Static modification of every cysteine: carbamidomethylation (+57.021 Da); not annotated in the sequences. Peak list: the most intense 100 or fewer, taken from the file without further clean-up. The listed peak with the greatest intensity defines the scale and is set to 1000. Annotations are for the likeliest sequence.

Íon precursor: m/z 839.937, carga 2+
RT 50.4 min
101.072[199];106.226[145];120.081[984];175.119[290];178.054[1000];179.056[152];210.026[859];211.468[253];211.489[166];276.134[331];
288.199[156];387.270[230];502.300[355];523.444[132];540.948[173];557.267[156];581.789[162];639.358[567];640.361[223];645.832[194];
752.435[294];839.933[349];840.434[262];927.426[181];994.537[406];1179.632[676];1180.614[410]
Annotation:
ion	m/z
imm. Q	101.072
imm. F	120.081
y(1)	175.119
int FQ	276.134
y(2)	288.199
y(3)	387.270
y(4)	502.300
b(5)	557.267
y(10)-NH3++	581.789
y(5)	639.358
y(5) iso1	640.361
y(11)-NH3++	645.832
y(6)	752.435
precursor++	839.933
precursor++ iso1	840.434
b(8)	927.426
y(8)	994.537
y(10)	1179.632
Leading candidate: (-17.03)-QIFQGQNQIHDVLR - 99%
PTMs: cyclisation to pyroglutamate on the N-terminus
Intensity explained: 65%

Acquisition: The proteins had been digested by trypsin. Setup: Q Exactive, HCD.